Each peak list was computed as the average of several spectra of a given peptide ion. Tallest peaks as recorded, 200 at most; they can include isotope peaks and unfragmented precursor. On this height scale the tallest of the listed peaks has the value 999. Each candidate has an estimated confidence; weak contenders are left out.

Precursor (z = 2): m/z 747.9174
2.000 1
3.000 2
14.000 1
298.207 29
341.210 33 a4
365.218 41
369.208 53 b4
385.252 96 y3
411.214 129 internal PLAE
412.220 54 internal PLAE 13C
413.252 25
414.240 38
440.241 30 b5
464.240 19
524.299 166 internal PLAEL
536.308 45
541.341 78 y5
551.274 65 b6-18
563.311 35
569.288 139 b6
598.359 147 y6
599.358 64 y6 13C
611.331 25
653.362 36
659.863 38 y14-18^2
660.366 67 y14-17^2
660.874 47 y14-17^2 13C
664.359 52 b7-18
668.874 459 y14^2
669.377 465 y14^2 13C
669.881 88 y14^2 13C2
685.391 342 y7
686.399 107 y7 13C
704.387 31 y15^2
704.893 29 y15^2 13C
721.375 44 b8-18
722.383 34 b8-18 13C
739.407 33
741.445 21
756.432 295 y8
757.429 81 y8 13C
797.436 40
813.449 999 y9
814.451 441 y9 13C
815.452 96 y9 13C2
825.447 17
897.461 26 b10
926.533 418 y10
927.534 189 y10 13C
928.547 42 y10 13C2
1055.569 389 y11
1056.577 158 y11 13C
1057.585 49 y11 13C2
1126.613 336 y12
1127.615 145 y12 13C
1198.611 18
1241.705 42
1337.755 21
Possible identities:
#1 SAPLAELGASGGVLPR: secure, 99%
Modified residues: none | Chemical formula: C65H111N19O21 | Calculated mass: 1493.8202 Da | Backbone bonds with an ion: 11 of 15

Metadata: Taxon: Zea mays. Fragmentation technique: CID.